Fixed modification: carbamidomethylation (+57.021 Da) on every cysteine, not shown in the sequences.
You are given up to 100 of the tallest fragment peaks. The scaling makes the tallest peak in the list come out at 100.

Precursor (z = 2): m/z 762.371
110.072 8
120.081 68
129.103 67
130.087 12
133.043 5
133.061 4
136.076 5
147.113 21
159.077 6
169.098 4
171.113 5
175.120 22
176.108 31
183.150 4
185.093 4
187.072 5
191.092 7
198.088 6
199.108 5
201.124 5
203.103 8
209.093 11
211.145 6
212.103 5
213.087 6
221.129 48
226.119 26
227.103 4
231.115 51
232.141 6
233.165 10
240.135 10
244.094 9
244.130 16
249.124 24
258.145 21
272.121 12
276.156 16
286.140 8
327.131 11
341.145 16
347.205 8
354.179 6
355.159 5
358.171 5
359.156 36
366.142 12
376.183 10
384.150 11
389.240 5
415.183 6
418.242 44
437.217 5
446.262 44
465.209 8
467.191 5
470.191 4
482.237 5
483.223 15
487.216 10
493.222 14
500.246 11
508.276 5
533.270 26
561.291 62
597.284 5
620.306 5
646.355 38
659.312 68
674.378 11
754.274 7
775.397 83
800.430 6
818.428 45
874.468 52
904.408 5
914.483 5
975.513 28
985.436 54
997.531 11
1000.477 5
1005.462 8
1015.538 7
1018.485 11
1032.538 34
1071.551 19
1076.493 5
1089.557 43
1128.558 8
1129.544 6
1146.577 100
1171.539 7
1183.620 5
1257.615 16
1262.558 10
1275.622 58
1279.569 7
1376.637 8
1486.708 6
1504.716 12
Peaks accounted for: 120.081: imm. F, 159.077: int GT, 175.120: y1, 187.072: int EG, 201.124: int TV, 221.129: a2, 226.119: int AAT-H2O, 231.115: b2-H2O, 240.135: int GTV-H2O, 244.094: int EGG, 244.130: int AAT, 249.124: b2, 258.145: int GTV, 347.205: y3, 359.156: int DAAT, 418.242: y4, 533.270: y5, 646.355: y6, 775.397: y7, 874.468: y8, 975.513: y9, 1032.538: y10, 1071.551: y11-H2O, 1089.557: y11, 1128.558: y12-H2O, 1129.544: y12-NH3, 1146.577: y12, 1257.615: y13-H2O, 1275.622: y13
Putative IDs:
1. FTEGGGTVELDAATR	99%
Molecular formula: C64H102N18O25; Monoisotopic mass: 1522.7264 Da; Intensity explained: 51%; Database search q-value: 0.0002; Species: Streptomyces rimosus; Neutral mass: 1522.727 Da

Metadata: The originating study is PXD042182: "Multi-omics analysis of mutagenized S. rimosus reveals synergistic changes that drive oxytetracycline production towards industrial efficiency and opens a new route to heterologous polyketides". Sample organism: Streptomyces rimosus subsp. rimosus. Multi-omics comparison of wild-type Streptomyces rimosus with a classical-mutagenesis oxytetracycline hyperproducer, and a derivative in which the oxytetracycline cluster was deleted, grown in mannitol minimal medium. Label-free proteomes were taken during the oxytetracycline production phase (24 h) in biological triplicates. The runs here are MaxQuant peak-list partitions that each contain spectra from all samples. Experimental condition: material: cells. Digestion protease: trypsin. Instrument: Q Exactive HF. Charge deconvolution was applied to those fragments whose charge was readable.